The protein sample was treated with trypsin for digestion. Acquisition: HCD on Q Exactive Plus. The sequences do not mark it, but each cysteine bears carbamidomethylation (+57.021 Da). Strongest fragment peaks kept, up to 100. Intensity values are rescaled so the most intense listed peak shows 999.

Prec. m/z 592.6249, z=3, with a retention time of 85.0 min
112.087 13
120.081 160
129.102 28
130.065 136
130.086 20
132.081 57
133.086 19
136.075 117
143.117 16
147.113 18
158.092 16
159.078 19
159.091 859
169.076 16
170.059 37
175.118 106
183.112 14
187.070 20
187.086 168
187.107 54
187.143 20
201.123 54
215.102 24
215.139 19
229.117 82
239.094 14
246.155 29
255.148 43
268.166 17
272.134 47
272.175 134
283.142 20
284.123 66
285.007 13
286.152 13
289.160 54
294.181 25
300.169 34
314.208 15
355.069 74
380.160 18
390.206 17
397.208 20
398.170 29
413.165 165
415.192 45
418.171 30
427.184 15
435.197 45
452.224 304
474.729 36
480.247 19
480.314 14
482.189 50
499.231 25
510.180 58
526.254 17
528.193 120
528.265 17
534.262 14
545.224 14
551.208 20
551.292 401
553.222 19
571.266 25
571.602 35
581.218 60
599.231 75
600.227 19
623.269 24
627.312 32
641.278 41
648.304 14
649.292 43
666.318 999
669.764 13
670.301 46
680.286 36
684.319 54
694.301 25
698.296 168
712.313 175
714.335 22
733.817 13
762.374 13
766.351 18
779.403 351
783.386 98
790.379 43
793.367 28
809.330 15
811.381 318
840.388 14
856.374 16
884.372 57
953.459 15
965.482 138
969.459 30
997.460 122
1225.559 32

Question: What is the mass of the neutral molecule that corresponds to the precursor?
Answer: 1774.853 Da, found by subtracting 1.00728 from the m/z and multiplying the difference by 3.

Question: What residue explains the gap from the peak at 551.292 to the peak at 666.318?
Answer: Observed 115.026, residue mass 115.027, matched to aspartate (D).

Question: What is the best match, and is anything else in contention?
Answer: LPGEEDAVWIDVYNR (0.99)

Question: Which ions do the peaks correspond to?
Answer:
  175.118 y1
  289.160 y2
  452.224 y3
  551.292 y4
  666.318 y5
  779.403 y6
  390.206 y6++
  965.482 y7
  268.166 b3
  397.208 b4
  526.254 b5
  641.278 b6
  712.313 b7
  811.381 b8
  997.460 b9
  158.092 y1-NH3
  272.134 y2-NH3
  435.197 y3-NH3
  534.262 y4-NH3
  648.304 y5-H2O
  649.292 y5-NH3
  762.374 y6-NH3
  474.729 y7-NH3++
  623.269 b6-H2O
  694.301 b7-H2O
  793.367 b8-H2O
  684.319 a7
  783.386 a8
  969.459 a9
  159.078 int. GE-CO
  187.070 int. GE
  187.107 int. DV-CO
  201.123 int. ID-CO
  215.102 int. DV
  229.117 int. ID
  272.175 int. WI-CO
  284.123 int. PGE
  286.152 int. VW
  300.169 int. WI
  413.165 int. PGEE
  528.193 int. PGEED
  599.231 int. PGEEDA
  112.087 immonium R-NH3
  136.075 immonium Y
  159.091 immonium W

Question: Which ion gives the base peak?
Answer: That's y5 at m/z 666.318, in other words the last 5 residues (DVYNR), charge 1+.

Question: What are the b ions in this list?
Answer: b3, b4, b5, b6, b7, b8 and b9.

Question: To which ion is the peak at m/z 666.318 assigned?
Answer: m/z 666.318 is identified as y5, representing the last 5 residues (DVYNR), charge 1+.

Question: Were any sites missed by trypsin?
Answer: No, none.